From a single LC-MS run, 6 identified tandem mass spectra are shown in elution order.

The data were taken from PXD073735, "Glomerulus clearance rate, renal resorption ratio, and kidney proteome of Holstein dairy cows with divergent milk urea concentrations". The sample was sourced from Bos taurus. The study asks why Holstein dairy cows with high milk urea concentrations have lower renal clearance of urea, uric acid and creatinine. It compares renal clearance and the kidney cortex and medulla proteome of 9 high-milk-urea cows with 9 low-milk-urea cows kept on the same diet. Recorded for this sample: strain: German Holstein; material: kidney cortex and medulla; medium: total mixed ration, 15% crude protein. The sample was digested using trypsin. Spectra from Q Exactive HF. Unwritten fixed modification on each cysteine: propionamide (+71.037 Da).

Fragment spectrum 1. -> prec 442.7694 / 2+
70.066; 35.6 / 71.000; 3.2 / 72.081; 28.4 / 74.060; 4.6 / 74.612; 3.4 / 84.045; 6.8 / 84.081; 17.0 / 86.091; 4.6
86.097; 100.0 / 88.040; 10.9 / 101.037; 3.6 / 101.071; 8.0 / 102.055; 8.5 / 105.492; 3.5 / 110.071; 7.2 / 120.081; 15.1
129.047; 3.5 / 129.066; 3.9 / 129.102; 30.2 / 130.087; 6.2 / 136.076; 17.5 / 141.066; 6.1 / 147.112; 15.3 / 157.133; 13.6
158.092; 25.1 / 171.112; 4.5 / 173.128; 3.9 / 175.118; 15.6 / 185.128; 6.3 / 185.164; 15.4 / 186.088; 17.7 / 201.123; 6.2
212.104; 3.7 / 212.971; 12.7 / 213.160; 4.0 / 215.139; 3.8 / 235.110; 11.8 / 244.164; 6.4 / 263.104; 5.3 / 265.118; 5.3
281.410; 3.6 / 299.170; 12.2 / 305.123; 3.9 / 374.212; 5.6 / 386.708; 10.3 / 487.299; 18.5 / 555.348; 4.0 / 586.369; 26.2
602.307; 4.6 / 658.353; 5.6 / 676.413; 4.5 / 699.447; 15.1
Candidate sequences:
* NALVIQAR (confidence 0.99)
Modifications: none; Formula: C38H69N13O11; Error: +0.3 ppm; Organism: Bos taurus; Stretches of unproven order: N1-A2, Q6-A7
Interpreted peaks: 72.081 imm V | 84.045 imm Q-17 | 86.097 imm L/I | 101.071 imm Q | 157.133 int(AL-28) | 158.092 a2 | 175.118 y1 | 185.128 int(AL) | 185.164 int(LV-28) | 186.088 b2 | 213.160 int(LV) | 299.170 b3 | 374.212 y3 | 487.299 y4 | 586.369 y5 | 699.447 y6

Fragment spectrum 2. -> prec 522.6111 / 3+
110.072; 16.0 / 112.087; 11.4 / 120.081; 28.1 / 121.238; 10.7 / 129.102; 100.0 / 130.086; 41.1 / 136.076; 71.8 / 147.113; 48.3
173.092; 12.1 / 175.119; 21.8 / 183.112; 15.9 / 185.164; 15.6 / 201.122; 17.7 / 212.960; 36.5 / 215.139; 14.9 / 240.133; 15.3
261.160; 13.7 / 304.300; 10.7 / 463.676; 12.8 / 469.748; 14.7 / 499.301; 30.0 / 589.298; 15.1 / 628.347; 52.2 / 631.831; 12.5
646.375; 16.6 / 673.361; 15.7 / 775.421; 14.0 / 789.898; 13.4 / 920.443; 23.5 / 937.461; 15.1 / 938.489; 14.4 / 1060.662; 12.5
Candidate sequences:
* TRIQEYEKELEK (confidence 0.99)
Modifications: none; Formula: C68H112N18O24; Error: +1.1 ppm; Organism: Bos taurus; Stretches of unproven order: T1-Q4, K8-E9, L10-E11
Interpreted peaks: 112.087 imm R-17 | 129.102 y1-18 | 130.086 y1-17 | 136.076 imm Y | 147.113 y1 | 469.748 y7^2 | 499.301 b4 | 589.298 b9^2 | 628.347 b5 | 646.375 y5 | 775.421 y6 | 920.443 b7 | 938.489 y7

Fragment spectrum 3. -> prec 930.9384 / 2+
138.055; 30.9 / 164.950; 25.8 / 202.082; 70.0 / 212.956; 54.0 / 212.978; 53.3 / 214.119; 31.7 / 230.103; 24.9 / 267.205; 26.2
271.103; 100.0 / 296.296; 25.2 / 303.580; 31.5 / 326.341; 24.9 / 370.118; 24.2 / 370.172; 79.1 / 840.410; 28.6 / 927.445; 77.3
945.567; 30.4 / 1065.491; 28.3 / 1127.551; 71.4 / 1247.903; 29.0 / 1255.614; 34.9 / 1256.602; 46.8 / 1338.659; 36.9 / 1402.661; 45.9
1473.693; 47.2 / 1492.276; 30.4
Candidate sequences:
* NSSVAM[Oxidation]GASLSNSEYSLK (confidence 0.90)
Modifications: oxidation on M6; Formula: C76H125N21O31S; Error: +2.8 ppm; Organism: Bos taurus; Stretches of unproven order: N1-S2, S3-V4, G7-A8, S9-L10, N12-K18
Interpreted peaks: 202.082 b2 | 271.103 b3-18 | 370.172 b4-18 | 840.410 y7 | 927.445 y8 | 1127.551 y10 | 1255.614 y12 | 1338.659 y13-64 | 1402.661 y13 | 1473.693 y14

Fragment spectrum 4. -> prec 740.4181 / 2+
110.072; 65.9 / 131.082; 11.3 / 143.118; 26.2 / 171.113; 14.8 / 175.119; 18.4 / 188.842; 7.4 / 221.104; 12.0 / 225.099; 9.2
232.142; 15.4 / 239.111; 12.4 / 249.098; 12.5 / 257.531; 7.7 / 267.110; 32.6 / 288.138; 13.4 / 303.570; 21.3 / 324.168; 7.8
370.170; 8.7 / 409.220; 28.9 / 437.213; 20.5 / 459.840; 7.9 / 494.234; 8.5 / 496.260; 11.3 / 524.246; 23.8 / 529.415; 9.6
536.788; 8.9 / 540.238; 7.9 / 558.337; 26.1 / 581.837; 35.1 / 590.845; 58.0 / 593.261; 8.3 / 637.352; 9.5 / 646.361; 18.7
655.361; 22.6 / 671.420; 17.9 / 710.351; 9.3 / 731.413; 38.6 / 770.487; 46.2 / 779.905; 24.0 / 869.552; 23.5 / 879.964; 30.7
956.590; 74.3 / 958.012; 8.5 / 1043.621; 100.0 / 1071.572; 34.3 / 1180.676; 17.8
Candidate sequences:
* AVEHSSVVINLVGR (confidence 0.99)
Modifications: none; Formula: C64H110N20O20; Error: +0.8 ppm; Organism: Bos taurus; Stretches of unproven order: A1-V2, N10-V12
Interpreted peaks: 110.072 imm H | 143.118 a2 | 171.113 b2 | 175.119 y1 | 225.099 int(HS) | 232.142 y2 | 249.098 int(EH-18) | 267.110 int(EH) | 409.220 a4 | 437.213 b4 | 524.246 b5 | 558.337 y5 | 581.837 y11-18^2 | 590.845 y11^2 | 593.261 b6-18 | 646.361 y12-18^2 | 655.361 y12^2 | 671.420 y6 | 710.351 b7 | 731.413 p-18^2 | 770.487 y7 | 869.552 y8 | 956.590 y9 | 1043.621 y10 | 1180.676 y11

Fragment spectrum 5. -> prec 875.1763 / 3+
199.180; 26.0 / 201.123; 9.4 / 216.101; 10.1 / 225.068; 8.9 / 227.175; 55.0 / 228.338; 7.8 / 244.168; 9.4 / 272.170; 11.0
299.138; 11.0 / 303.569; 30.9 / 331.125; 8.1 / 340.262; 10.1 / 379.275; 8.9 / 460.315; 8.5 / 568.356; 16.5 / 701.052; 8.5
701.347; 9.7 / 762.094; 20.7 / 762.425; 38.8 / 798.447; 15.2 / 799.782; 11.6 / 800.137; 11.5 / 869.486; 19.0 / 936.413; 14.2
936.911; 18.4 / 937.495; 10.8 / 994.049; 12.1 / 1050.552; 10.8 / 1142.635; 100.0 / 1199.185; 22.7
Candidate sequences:
* LLLPSLISSRVYVVDVATEPRAPK (confidence 0.90)
Modifications: none; Formula: C120H203N31O34; Error: -1.4 ppm; Organism: Bos taurus; Stretches of unproven order: P4-L6, S8-V16, T18-E19, P20-A22, P23-K24
Interpreted peaks: 199.180 a2 | 201.123 int(SL) | 227.175 b2 | 244.168 y2 | 340.262 b3 | 568.356 y5 | 762.094 y21^3 | 762.425 y21^3+i | 798.447 y7 | 869.486 y8 | 937.495 y17^2 | 994.049 y18^2 | 1142.635 y21^2 | 1199.185 y22^2

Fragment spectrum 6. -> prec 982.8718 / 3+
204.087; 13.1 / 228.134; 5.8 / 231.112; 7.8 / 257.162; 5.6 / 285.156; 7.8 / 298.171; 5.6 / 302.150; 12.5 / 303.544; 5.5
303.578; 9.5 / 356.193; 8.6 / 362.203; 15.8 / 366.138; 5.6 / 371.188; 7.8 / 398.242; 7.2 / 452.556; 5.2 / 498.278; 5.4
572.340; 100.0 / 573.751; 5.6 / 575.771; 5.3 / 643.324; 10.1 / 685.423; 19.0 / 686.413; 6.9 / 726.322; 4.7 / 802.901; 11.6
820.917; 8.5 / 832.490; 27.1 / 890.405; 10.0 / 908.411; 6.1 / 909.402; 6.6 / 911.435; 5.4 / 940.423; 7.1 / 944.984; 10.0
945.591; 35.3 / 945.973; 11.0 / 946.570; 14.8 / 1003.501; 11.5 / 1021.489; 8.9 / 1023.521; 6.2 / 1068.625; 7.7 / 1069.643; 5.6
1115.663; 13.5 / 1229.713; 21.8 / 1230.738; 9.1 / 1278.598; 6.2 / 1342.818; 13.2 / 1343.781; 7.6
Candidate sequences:
* FTAPSM[Oxidation]ASVLEQLNVINGILFIPLSQK (confidence 0.90)
Modifications: oxidation on M6; Formula: C135H220N32O39S; Error: -0.0 ppm; Organism: Bos taurus; Stretches of unproven order: F1-S8, E11-Q12, L13-V15, G18-I19, P23-L24, S25-K27
Interpreted peaks: 228.134 int(LN) | 231.112 b2-18 | 257.162 y2-18 | 285.156 int(ING) | 302.150 b3-18 | 356.193 int(QLN) | 362.203 y3 | 572.340 y5 | 685.423 y6 | 832.490 y7 | 890.405 b9-18 | 908.411 b9 | 945.591 y8 | 1003.501 b10-18 | 1021.489 b10 | 1069.643 y19^2 | 1115.663 y10 | 1229.713 y11 | 1278.598 b12 | 1342.818 y12